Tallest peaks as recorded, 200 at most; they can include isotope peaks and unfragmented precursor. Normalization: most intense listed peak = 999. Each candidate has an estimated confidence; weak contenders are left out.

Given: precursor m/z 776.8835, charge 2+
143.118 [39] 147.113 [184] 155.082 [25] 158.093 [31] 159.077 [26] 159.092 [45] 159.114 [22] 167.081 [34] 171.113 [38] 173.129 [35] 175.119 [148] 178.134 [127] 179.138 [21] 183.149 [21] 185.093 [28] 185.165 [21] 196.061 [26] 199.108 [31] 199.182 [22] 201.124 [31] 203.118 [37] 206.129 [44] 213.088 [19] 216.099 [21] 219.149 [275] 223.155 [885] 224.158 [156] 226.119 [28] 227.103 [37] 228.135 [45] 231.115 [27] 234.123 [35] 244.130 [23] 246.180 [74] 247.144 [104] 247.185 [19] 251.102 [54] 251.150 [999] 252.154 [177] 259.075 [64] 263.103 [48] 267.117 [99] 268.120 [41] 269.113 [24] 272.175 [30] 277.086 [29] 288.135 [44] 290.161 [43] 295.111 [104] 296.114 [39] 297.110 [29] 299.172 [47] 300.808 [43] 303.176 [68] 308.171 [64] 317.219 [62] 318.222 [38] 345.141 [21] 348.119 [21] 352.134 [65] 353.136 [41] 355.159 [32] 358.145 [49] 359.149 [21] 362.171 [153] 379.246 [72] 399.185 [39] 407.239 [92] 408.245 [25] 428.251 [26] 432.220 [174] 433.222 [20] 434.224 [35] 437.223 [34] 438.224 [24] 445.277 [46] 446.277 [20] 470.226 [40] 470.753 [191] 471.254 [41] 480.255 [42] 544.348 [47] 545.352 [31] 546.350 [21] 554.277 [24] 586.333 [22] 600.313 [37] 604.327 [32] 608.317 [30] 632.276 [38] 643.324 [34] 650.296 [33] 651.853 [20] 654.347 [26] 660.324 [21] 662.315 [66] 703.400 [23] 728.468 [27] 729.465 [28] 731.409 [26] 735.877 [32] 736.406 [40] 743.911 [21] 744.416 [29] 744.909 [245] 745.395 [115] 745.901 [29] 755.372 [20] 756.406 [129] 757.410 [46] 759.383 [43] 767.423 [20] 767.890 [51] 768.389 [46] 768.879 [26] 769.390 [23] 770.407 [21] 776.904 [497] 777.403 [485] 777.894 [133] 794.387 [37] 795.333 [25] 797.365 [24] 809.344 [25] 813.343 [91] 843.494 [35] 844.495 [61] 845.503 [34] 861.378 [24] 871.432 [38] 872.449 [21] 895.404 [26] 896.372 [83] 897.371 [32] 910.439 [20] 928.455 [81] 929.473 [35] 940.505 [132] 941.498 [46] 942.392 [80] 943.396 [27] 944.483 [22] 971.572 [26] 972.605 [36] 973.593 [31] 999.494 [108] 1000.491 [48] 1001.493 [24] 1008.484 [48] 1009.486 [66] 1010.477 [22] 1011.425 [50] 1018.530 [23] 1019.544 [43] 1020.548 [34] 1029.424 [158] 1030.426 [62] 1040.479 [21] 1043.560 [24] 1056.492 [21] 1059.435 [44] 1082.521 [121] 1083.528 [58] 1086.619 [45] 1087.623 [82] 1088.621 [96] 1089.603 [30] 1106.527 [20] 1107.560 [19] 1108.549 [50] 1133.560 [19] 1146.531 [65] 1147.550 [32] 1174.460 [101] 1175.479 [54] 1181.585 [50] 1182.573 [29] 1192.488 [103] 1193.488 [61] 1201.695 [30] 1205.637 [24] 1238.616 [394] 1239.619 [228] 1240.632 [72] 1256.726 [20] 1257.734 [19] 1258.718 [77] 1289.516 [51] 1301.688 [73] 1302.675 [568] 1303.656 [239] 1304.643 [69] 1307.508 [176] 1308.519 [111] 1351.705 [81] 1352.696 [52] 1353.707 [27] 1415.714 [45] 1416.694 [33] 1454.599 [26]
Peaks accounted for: y1 +R (175.119), y4 +SAF (480.255), y5 +Y (643.324), y6 +I (756.406), y7 +D (871.432), y8 +G (928.455), y9 +A (999.494), y10 +M[Oxidation] (1146.531), y13 +LGV (1415.714), b2 +HL (251.150), b3 +G (308.171), b4 +V (407.239), b5 +M[Oxidation] (554.277), b8 +AGD (797.365), b8²⁺ (399.185), b9 +I (910.439), y1-NH3 (158.093), y10-CH4SO (1082.521), y12-CH4SO (1238.616), y13-CH4SO (1351.705), b3-H2O (290.161), a2 (223.155), a4 (379.246), p-H2O²⁺ (767.890), a2 13C (224.158), b2 13C (252.154), b4 13C (408.245), y6 13C (757.410), p-H2O²⁺ 13C (768.389), y9 13C (1000.491), y9 13C2 (1001.493), y10-CH4SO 13C (1083.528), y12-CH4SO 13C (1239.619), y12-CH4SO 13C2 (1240.632)
Top hit: HLGVM[Oxidation]AGDIYSAFR
Match probability: 99%
Close rivals: nothing close
Formula: C69H105N19O20S
Monoisotopic mass: 1551.7504 Da
Error: +1.3 ppm
Intensity explained: 32%
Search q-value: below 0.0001
Neutral mass: 1551.752 Da
Order not shown by the fragments: S11-F13
Probable co-eluting peptide: M[Oxidation]FGIDKDAIVQAVK (2+), giving y1 (147.113), y2 (246.180), b2 (295.111), y3 (317.219), b3 (352.134), y4 (445.277), y5 (544.348), y7 (728.468), y8 (843.494), y10 (1086.619), y12 (1256.726)

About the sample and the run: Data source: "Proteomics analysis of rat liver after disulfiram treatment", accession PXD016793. Species sampled: Rattus norvegicus. The sample: strain: Sprague-Dawley; material: liver; treatment: disulfiram; dose: 100 mg/kg body weight; medium: standard diet; time: 12 weeks. Proteolytic enzyme: trypsin. Tandem mass spectra were obtained on Q Exactive by means of HCD fragmentation.